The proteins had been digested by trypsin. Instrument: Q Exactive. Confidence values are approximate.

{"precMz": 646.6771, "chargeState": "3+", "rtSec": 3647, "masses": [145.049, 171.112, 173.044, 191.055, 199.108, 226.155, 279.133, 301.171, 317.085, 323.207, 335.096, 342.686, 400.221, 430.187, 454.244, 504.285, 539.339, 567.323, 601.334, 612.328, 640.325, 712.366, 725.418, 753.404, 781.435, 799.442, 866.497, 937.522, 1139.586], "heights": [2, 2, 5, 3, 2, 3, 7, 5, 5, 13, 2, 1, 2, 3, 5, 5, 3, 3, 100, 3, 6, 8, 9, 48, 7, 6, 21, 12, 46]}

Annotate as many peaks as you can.
- int. IG, 171.112
- int. PT, 199.108
- int. PK, 226.155
- y_2, 279.133
- y_5^2, 301.171
- int. PPK, 323.207
- y_6-H2O^2, 342.686
- y_7^2, 400.221
- int. GWW, 430.187
- int. PIGW, 454.244
- y_4, 504.285
- b_5, 567.323
- y_5, 601.334
- int. PIGWW, 640.325
- b_6, 753.404
- y_7-H2O, 781.435
- y_7, 799.442
- b_7, 866.497
- b_8, 937.522
- b_10, 1139.586

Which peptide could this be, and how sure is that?
IPIGWWIASDPTPPKPY, probability 99%